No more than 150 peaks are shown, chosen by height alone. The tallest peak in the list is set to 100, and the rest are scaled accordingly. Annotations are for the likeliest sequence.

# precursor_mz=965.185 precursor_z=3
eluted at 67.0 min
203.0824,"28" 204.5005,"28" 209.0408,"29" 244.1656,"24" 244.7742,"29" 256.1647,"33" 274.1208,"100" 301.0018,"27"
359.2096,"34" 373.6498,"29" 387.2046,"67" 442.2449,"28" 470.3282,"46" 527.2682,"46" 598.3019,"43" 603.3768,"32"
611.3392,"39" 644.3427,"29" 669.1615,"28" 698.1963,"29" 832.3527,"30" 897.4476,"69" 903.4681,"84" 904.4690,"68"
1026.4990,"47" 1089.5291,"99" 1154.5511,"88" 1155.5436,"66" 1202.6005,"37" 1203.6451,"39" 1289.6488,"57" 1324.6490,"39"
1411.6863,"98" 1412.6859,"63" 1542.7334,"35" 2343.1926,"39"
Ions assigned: 903.4681 [y8] | 1089.5291 [y10 +GE] | 1202.6005 [y11 +I] | 1289.6488 [y12 +S] | 611.3392 [b12(2+)] | 1542.7334 [y15-17] | 256.1647 [int(VGV)] | 904.4690 [y8 13C]
Suggested sequence: GRLVEKGEPVGVIAAQSIGEPGTQLTMR, probability 60% or none of these, probability 40%

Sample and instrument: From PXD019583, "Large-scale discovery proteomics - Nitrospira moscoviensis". Sample source (organism): Nitrospira moscoviensis. Experimental condition: run type: fraction series; strain: M-1; genome: NZ_CP011801.1; material: cells; medium: NOB mineral salts medium with nitrite; setting: membrane bioreactor, steady state; extract: soluble protein fraction, high pH reversed-phase fractionated; fraction: high pH fraction 6. The protein sample was treated with trypsin for digestion. The instrument was Q Exactive.